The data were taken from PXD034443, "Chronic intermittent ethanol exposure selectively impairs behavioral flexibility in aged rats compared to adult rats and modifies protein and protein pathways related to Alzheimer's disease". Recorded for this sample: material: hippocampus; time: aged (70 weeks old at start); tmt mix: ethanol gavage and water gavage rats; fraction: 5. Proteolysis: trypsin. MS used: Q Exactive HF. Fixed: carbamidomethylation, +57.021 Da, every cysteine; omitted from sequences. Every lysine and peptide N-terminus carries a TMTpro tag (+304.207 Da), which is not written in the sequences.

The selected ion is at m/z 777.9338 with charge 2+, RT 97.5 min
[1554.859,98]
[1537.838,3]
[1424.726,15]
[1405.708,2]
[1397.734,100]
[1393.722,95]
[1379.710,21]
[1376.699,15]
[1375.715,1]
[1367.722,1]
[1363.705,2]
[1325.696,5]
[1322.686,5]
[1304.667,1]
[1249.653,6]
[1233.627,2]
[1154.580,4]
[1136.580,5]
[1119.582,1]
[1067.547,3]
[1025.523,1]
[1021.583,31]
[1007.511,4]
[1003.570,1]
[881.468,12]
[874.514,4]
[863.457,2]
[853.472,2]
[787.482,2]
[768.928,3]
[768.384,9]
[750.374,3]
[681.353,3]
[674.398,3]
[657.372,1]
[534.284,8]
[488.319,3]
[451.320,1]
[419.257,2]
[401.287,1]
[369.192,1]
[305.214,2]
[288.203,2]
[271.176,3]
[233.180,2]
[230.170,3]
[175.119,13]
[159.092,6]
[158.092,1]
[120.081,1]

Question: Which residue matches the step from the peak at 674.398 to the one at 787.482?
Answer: A gap of 113.084 fits leucine or isoleucine (L/I), residue mass 113.084.

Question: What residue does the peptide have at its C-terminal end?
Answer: That is arginine (R).

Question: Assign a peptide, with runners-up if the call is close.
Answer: NDFSIWSILR, probability 0.99

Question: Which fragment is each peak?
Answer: y1 +R at 175.119 | y2 +L at 288.203 | y3 +I at 401.287 | y4 +S at 488.319 | y5 +W at 674.398 | y6 +I at 787.482 | y7 +S at 874.514 | y8 +F at 1021.583 | b1 +N at 419.257 | b2 +D at 534.284 | b3 +F at 681.353 | b4 +S at 768.384 | b5 +I at 881.468 | b6 +W at 1067.547 | b7 +S at 1154.580 | y1-17 at 158.092 | y2-17 at 271.176 | y5-17 at 657.372 | y8-18 at 1003.570 | y9-17 at 1119.582 | b4-18 at 750.374 | b5-18 at 863.457 | b8-18 at 1249.653 | a5 at 853.472 | p-18^2+ at 768.928 | p at 1554.859 | Imm-F at 120.081 | Imm-W at 159.092 | cleaved tag at 305.214

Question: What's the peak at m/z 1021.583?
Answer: The ion at m/z 1021.583 is y8, corresponding to the last 8 residues (FSIWSILR), charge 1+.

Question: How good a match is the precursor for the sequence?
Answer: Since the calculated m/z is 777.9336, the error works out to +0.2 ppm.

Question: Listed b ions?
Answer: b1, b2, b3, b4, b5, b6 and b7.

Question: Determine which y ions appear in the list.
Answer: y1, y2, y3, y4, y5, y6, y7 and y8.